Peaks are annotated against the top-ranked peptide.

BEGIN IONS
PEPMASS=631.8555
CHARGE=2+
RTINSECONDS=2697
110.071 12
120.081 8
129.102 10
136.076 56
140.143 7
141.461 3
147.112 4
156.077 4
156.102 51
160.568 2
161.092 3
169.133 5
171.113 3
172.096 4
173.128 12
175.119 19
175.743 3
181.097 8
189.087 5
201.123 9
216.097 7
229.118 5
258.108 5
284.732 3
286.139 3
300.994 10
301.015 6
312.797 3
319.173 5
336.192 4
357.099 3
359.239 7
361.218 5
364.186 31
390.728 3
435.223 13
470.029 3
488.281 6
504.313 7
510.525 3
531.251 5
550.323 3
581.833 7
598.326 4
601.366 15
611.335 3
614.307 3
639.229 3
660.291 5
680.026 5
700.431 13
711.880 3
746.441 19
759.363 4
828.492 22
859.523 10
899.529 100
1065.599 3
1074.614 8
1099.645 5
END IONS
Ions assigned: 136.076 is Imm-Y | 175.119 is y1 | 336.192 is a2 | 359.239 is y3 | 364.186 is b2 | 435.223 is b3 | 488.281 is y4 | 550.323 is y9(2+) | 601.366 is y5 | 700.431 is y6 | 828.492 is y7 | 899.529 is y8 | 1099.645 is y9
Assignment: YK(lac)AQVIEALR (prob. 0.90)
PTMs: lactylation on K2 | Elemental formula: C57H95N15O17 | Theoretical neutral mass: 1261.7030 Da | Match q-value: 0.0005 | From protein: Large ribosomal subunit protein uL16 (LOC113204787, A0A6J1S3U0) | Residues: 144-153 | Order not shown by the fragments: A8-L9

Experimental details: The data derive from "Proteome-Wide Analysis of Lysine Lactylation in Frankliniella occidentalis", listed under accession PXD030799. Organism of origin: Frankliniella sp. BIOUG14947-G11. Sample conditions: material: whole insect; extract: anti-lactyllysine immunoaffinity enrichment. Digest: trypsin. Instrument = Q Exactive HF; fragmentation = HCD.